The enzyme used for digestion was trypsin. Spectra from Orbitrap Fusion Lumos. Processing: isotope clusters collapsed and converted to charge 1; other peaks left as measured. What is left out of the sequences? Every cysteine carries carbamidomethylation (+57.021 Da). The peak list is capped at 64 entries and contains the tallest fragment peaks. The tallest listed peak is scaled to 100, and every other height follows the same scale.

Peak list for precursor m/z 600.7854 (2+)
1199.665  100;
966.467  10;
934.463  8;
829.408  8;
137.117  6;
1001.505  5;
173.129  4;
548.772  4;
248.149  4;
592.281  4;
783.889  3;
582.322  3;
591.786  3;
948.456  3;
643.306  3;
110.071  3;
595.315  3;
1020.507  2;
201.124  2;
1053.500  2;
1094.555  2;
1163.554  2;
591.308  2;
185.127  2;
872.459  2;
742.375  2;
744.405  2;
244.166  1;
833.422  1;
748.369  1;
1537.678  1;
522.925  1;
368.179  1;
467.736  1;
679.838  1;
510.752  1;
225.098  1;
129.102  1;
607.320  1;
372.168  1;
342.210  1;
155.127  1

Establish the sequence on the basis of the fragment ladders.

For precursor m/z 600.7854 and charge 2+: neutral mass 1199.556 Da.

The y-ion series, read from the C-terminus, with a start of 19.018 (water plus a proton):
y1 185.127: +166.109 = R(+10.01)
y(n) 643.306: +458.179 = an unread stretch
y(n) 742.375: +99.069 = V
y(n) 829.408: +87.033 = S
y(n) 966.467: +137.059 = H
y(n) 1053.500: +87.033 = S
Step from the final y ion to the whole peptide (MH+): 147.06 = F

These singly charged ions give only part of the sequence: FSHSV{458.179}R(+10.01).

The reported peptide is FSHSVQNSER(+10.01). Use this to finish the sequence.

Gap 458.179 -> QNSE (458.176)
The whole peptide comes to 1199.556 Da, against 1199.556 measured.

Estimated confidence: confident, 99%
Labelled peaks:
185.127 y1+
643.306 y5+
742.375 y6+
829.408 y7+
966.467 y8+
1053.500 y9+
372.168 b3+
948.456 y8-H2O+
591.786 parent-H2O++
110.071 H immonium